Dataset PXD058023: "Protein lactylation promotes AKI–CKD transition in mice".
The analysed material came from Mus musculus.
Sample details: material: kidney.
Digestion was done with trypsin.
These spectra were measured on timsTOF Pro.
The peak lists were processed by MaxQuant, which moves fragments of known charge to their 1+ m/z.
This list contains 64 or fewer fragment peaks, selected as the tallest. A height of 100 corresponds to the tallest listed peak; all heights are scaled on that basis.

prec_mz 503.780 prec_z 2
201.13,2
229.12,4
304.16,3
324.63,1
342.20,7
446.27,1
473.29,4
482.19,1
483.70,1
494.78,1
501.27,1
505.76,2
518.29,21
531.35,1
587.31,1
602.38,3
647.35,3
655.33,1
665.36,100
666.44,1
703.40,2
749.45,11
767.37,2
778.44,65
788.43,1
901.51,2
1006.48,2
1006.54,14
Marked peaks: {"304.16": "y(2)+", "518.29": "y(3)+", "665.36": "y(4)+", "778.44": "y(5)+", "446.27": "y(6)++", "229.12": "b(2)+", "342.20": "b(3)+", "703.40": "b(5)+", "501.27": "y(3)-NH3+", "647.35": "y(4)-H2O+", "201.13": "a(2)+", "494.78": "precursor-H2O++"}
Peptide: DLIFK(hib)ER, 90%
Molecular formula: C46H75N11O14
Matched intensity: 81%
Cleavages seen: 5 of 6
Observed mass: 1005.545 Da